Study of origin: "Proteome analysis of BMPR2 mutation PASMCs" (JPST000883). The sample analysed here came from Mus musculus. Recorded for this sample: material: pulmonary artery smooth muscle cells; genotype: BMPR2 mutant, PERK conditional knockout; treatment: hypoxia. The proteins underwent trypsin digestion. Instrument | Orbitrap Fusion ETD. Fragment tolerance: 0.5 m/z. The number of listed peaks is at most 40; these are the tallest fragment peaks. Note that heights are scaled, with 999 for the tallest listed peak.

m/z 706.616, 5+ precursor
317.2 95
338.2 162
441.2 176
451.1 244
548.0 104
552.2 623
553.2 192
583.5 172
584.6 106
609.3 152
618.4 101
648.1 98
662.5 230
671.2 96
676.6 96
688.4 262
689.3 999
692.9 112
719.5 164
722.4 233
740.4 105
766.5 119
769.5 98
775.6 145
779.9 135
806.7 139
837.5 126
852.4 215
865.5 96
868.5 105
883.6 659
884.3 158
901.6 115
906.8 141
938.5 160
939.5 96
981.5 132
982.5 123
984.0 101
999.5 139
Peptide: SIIPVVMAGIIAIYGLVVAVLIANSLTDGITLYR, 90%
PTMs: none | Chemical formula: C165H278N38O44S | Monoisotopic mass: 3528.0405 Da | Bonds covered: 12 of 33 | Protein match: V-type proton ATPase 16 kDa proteolipid subunit c (Atp6v0c, P63082) | Location: 55-88 | Order not fixed by the main ion series: S1-V6, A8-G9, I11-V20, A23-L26, G29-I30, Y33-R34
Assigned peaks:
317.2 95 none
338.2 162 y2
441.2 176 none
451.1 244 y3
548.0 104 none
552.2 623 y4
553.2 192 y4 M+1
583.5 172 none
584.6 106 none
609.3 152 b6
618.4 101 none
648.1 98 none
662.5 230 y12 2+
671.2 96 none
676.6 96 none
688.4 262 none
689.3 999 none
692.9 112 none
719.5 164 none
722.4 233 y6
740.4 105 b7
766.5 119 none
769.5 98 none
775.6 145 y14 2+
779.9 135 none
806.7 139 none
837.5 126 y7
852.4 215 none
865.5 96 none
868.5 105 b9
883.6 659 none
884.3 158 none
901.6 115 none
906.8 141 none
938.5 160 y8
939.5 96 y8 M+1
981.5 132 b10
982.5 123 none
984.0 101 none
999.5 139 none